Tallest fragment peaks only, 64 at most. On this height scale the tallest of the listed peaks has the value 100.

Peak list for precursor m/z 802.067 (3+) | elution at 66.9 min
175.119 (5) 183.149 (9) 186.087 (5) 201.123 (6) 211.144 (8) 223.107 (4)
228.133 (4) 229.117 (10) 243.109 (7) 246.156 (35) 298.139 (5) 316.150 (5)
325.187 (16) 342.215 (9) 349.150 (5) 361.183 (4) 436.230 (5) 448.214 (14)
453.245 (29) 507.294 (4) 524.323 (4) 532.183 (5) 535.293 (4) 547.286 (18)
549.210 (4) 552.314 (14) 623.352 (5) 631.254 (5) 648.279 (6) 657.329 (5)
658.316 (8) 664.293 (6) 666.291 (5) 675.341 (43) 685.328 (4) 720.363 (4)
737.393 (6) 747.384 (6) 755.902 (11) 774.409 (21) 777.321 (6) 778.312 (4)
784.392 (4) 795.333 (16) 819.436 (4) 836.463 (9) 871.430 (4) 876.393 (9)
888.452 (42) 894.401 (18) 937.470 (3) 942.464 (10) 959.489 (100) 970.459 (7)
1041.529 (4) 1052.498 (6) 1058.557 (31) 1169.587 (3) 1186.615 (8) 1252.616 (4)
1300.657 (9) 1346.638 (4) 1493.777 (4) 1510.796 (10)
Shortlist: {"VESYGQMVPLNQVANVQVSDAR": "high"}
Theoretical neutral mass: 2403.1853 Da
Source protein: Ribosome-recycling factor (frr, D8DZX2)
Location: 44-65
Taxon: Segatella baroniae
Measured neutral mass: 2403.179 Da
Residues the ladder does not order: V1-E2, Y4-Q6, P9-L10
Identified fragments: y9 at 959.49, y6 at 675.34, y8 at 888.45, y2 at 246.16, y10 at 1058.56, int(PLNQ) at 453.25, y7 at 774.41, y5 at 547.29, b8 at 894.40, b7 at 795.33, int(PLN) at 325.19, int(PLNQV) at 552.31, y4 at 448.21, y14(2+) at 755.90, b2 at 229.12, y9-NH3 at 942.46, y14 at 1510.80, y12 at 1300.66, b8-H2O at 876.39, int(PL-CO) at 183.15, y11 at 1186.62, y6-NH3 at 658.32, int(PL) at 211.14, int(NQ) at 243.11, b7-H2O at 777.32, y14-NH3(2+) at 747.38, a2 at 201.12, b6 at 664.29, b3 at 316.15, y6-H2O at 657.33, int(GQ) at 186.09, int(YGQ) at 349.15, int(PLNQVA) at 623.35, y1 at 175.12, b3-H2O at 298.14, y8-NH3 at 871.43, b7-NH3 at 778.31, y3 at 361.18, y10-NH3 at 1041.53, b12 at 1346.64, y14-NH3 at 1493.78, int(LN) at 228.13, y11-NH3 at 1169.59

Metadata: Sampled organism(s): Segatella baroniae B14. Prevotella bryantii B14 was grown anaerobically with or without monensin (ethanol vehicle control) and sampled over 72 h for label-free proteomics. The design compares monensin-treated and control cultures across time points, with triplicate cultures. Conditions of this sample: strain: B14; material: cells; medium: M2-B. The peptides result from digestion with trypsin. How were the spectra acquired? On Q Exactive HF, using HCD.